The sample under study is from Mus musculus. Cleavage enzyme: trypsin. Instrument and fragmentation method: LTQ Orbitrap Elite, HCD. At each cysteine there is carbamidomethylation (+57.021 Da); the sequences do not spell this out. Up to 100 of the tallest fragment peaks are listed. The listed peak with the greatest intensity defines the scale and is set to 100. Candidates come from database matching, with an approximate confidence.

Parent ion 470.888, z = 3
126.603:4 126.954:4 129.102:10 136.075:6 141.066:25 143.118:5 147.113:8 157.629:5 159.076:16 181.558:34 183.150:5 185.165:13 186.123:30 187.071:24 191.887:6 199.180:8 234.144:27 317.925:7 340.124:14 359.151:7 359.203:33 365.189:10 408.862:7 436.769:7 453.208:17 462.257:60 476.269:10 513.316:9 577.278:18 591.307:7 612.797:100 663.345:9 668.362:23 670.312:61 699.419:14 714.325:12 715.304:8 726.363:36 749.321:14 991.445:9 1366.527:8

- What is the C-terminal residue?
  K (lysine).

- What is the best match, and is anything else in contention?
  #1 ADAGRDFSDIESK 0.99

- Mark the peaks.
  - 129.102: y1-H2O
- 147.113: y1
- 159.076: a2
- 187.071: b2
- 234.144: y2
- 476.269: y4
- 577.278: y10 2+
- 612.797: y11 2+
- 670.312: y12 2+

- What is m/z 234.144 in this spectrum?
  m/z 234.144 represents y2, namely the last 2 residues (SK), charge 1+.

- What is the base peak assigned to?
  mz=612.797; ion=y11 2+; description=the last 11 residues (AGRDFSDIESK), charge 2+

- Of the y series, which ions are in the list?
  y1, y2, y4, y10, y11 and y12.